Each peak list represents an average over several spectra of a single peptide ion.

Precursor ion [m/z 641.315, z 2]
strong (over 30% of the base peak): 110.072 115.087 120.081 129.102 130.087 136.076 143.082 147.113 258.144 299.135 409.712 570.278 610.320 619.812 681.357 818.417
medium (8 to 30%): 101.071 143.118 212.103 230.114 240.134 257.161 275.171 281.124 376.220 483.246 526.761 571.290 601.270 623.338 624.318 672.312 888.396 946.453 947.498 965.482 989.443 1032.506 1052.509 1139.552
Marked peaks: y1 147.113, y2 275.171, y3 376.220, y5 610.320, y6 681.357, y7 818.417, y7^2 409.712, y8 965.482, y8^2 483.246, y9 1052.509, y9^2 526.761, y10 1139.552, y10^2 570.278, b1 143.082, b2 230.114, b5 601.270, b6 672.312, y1-H2O 129.102, y1-NH3 130.087, y2-H2O 257.161, y2-NH3 258.144, b2-H2O 212.103, b3-H2O 299.135, b8-H2O 888.396, b9-H2O 989.443, a1 115.087, immonium Q 101.071, immonium H 110.072, immonium F 120.081
Best candidate: (carb)-VSSFHASFTQK (confident)
PTMs: carbamylation on the N-terminus | Molecular formula: C57H84N16O18 | Share of listed intensity explained: 81% | Bonds covered: 9 of 10 | Source protein: Outer-membrane lipoprotein carrier protein (lolA, P61316) | Order not shown by the fragments: S7-F8

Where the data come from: Species sampled: Escherichia coli. Fragmentation mode: HCD.